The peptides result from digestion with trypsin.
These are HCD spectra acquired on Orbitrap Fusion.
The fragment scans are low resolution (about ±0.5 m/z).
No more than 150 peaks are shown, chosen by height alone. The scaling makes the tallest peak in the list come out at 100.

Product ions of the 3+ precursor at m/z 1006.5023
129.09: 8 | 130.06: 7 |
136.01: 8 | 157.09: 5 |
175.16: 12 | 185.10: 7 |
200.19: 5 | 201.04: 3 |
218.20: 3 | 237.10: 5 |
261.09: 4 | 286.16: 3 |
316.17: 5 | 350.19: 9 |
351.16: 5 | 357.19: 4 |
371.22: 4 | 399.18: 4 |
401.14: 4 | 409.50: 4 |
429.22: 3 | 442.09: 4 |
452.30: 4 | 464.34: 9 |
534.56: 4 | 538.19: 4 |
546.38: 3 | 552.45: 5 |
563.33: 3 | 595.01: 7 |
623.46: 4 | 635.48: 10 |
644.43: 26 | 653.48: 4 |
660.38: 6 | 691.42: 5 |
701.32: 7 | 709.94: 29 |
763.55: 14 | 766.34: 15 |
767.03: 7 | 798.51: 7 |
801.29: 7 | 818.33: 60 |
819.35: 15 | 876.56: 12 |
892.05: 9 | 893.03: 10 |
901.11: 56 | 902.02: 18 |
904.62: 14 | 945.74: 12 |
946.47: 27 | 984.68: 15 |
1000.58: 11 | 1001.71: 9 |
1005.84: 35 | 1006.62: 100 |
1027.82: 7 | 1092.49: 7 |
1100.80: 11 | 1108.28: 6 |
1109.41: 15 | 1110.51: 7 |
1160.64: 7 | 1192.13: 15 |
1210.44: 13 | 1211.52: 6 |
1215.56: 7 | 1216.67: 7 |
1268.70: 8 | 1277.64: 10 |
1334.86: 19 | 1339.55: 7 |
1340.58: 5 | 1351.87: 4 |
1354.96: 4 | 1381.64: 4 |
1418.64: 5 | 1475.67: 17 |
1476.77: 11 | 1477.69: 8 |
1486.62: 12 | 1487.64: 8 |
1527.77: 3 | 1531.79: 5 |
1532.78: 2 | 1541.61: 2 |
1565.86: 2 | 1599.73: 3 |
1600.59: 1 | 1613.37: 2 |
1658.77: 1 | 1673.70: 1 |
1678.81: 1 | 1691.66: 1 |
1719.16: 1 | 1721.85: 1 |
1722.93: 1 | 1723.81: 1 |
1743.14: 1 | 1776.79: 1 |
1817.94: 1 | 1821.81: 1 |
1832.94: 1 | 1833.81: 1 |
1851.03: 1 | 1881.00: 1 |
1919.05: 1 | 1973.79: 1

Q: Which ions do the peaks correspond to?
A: y1 +R = 175.16, y5 = 563.33, y8 +PGT = 818.33, y9 +Q = 946.47, y10 +Y = 1109.41, y11 +T = 1210.44, y12 +E = 1339.55, y13 +F = 1486.62, y14 +I = 1599.73, y16++ +AM = 901.11, y21++ = 1192.13, y23++ +GN = 1277.64, y24++ +N = 1334.86, b3 +LVH = 350.19, b4 +N = 464.34, b5++ +G = 261.09, b10++ = 552.45, b12++ +LA = 644.43, b13 +M = 1418.64, b13++ = 709.94, b14 +I = 1531.79, b15 +F = 1678.81, b16++ +E = 904.62, b18+++ +TY = 691.42, b19++ +Q = 1100.80, y1-H2O = 157.09, y2-H2O = 286.16, y8-NH3 = 801.29, y10-NH3 = 1092.49, y23-H2O++ = 1268.70, a2 = 185.10, b6 or b12-H2O++ = 635.48, b14++ or b20+++ = 766.34, precursor-H2O+++ = 1000.58, immonium Y = 136.01, y8 isotope = 819.35, y10 isotope = 1110.51, y11 isotope = 1211.52, y12 isotope = 1340.58, y13 isotope = 1487.64, b14 isotope = 1532.78, y14 isotope = 1600.59

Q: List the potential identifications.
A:
1. LVHNGNPNRTLAMIFETYQPGTTTGER [very strong, 99%]

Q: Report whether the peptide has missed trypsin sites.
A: n = 1; after R9.